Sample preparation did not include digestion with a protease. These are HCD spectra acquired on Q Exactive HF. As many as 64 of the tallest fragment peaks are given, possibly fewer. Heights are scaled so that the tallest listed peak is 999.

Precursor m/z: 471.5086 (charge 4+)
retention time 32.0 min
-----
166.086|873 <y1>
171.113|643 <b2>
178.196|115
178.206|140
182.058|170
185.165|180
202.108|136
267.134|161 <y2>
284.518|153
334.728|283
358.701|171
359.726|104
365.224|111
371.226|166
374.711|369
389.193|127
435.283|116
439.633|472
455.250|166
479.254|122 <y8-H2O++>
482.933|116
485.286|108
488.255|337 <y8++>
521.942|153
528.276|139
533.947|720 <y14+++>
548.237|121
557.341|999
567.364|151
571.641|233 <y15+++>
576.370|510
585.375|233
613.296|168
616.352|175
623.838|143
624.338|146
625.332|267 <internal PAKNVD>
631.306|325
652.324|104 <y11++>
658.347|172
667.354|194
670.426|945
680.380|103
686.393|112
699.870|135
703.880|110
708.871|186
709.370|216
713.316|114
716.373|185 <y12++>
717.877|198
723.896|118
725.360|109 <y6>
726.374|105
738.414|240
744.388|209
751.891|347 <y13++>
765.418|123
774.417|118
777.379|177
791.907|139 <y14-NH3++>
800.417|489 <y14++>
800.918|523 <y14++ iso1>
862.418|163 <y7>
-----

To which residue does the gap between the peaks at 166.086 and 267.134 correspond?
With a residue mass of 101.048, threonine (T) matches the gap of 101.048.

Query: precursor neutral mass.
(m/z − 1.00728) × 4 = 1882.005 Da.

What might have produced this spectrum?
1. AVLPAKNVDLHRSQSTF	0.99

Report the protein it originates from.
Uncharacterized protein (LOC112278182, A0A7I4CTG9), residues 129 to 145.

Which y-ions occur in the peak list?
y1, y2, y6, y7, y8, y11, y12, y13, y14 and y15.

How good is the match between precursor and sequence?
Computed m/z 471.5088, giving -0.4 ppm error.

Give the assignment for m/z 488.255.
The annotation at m/z 488.255 is y8++, which stands for the last 8 residues (LHRSQSTF), charge 2+.